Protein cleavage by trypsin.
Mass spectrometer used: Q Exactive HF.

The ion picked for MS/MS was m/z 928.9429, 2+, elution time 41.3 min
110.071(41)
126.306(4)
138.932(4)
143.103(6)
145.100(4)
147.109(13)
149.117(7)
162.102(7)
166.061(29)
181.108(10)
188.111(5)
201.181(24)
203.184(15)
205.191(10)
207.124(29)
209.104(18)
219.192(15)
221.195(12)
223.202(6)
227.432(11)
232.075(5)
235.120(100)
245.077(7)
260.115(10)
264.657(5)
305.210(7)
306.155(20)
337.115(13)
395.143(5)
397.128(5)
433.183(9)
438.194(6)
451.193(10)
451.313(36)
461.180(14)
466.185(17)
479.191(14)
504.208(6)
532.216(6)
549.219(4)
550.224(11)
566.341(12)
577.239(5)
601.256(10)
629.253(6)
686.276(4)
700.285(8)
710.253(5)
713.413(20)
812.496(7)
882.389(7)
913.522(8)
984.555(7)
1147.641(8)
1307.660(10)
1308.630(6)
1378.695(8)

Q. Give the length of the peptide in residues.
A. Residues: 13.

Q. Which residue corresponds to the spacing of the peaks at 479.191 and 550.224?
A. It works out to 71.033, which fits alanine (A) (residue mass 71.037).

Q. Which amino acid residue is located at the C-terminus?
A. The residue is lysine (K).

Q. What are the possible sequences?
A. EDPHAC[+57.0215]YATVFDK[+304.2054]
Posterior probability: 99%

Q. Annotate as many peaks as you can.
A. immonium H = 110.07; y1+ = 451.31; y3+ = 713.41; internal PHA = 306.16; internal PHAC[+57.0215] = 466.19; b4-H2O+ = 461.18; b4+ = 479.19; y2+ = 566.34; b5+ = 550.22; y8+ = 1307.66; a4+ = 451.19; internal PHAC[+57.0215]YA = 700.29; y9+ = 1378.70; y5+ = 913.52; y7+ = 1147.64; b2+ = 245.08; intact tag = 305.21; y4+ = 812.50; y6+ = 984.56; b5-H2O+ = 532.22; internal PHAC[+57.0215]Y = 629.25; b6+ = 710.25

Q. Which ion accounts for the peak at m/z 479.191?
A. m/z 479.191 is identified as b4+, representing the first 4 residues (EDPH), charge 1+.